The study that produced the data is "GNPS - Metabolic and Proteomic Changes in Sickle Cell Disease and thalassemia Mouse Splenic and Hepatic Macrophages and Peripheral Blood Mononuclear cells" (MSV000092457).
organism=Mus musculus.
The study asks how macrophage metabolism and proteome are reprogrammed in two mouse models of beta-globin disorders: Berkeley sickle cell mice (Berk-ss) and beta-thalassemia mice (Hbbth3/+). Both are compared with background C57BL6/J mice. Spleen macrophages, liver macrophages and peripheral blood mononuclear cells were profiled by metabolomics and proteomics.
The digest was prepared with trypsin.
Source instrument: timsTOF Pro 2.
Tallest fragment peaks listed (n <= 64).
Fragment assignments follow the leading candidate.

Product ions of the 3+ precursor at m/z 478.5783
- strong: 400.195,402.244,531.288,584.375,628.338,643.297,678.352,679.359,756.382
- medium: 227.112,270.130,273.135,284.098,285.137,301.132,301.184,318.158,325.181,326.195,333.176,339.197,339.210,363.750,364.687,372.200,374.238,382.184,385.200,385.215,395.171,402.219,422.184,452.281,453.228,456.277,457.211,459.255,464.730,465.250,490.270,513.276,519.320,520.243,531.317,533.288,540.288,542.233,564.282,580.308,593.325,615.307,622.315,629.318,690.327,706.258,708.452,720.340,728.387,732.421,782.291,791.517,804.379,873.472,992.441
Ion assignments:
y4	402.244
y5	531.288
y6	678.352
b3	400.195
b4	457.211
b5	643.297
b6	756.382
y4-NH3	385.215
y5-H2O	513.276
b3-H2O	382.184
a3	372.200
a6	728.387
Best match: VYHGWLFEGLGR
Confidence: 99%
Modified residues: none; Formula: C69H96N18O16; Theoretical neutral mass: 1432.7252 Da; Explained intensity: 35%; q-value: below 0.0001; From protein: Src-like-adapter (Sla, Q60898); Position in protein: 80-91; Measured neutral mass: 1432.713 Da; Order not shown by the fragments: V1-H3, G9-R12